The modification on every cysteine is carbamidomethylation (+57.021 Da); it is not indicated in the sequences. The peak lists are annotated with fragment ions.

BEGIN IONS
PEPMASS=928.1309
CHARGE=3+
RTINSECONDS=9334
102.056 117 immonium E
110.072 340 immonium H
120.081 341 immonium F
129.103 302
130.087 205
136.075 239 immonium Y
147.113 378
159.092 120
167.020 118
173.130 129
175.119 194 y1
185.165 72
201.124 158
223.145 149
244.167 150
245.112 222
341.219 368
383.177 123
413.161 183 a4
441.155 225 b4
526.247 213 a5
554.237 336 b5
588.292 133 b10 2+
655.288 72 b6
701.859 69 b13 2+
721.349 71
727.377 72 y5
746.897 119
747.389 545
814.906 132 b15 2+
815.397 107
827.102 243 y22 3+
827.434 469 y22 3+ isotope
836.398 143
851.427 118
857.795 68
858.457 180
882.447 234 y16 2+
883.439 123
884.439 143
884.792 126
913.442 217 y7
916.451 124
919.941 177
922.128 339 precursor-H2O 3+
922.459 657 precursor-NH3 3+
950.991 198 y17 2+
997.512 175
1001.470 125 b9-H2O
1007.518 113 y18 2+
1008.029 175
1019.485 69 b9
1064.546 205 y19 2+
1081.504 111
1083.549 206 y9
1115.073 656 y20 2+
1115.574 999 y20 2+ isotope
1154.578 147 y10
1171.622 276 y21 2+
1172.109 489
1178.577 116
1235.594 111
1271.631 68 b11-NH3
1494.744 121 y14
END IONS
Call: MGDHLTNLHRLGGPEAGLGEYLFER (near certain)
Modifications: none | Elemental formula: C122H188N36O37S | Explained intensity: 58% | Protein: Ferritin light chain (FTL, P02792) | Taxon: Homo sapiens | Measured neutral mass: 2781.371 Da | Order not fixed by the main ion series: M1-D3, P14-E15, G17-L18, G19-E20, Y21-E24

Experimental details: Biological source: Homo sapiens. Sample details: method: Q Exactive, LC-MS/MS. Digestion was done with trypsin. Fragmentation by HCD.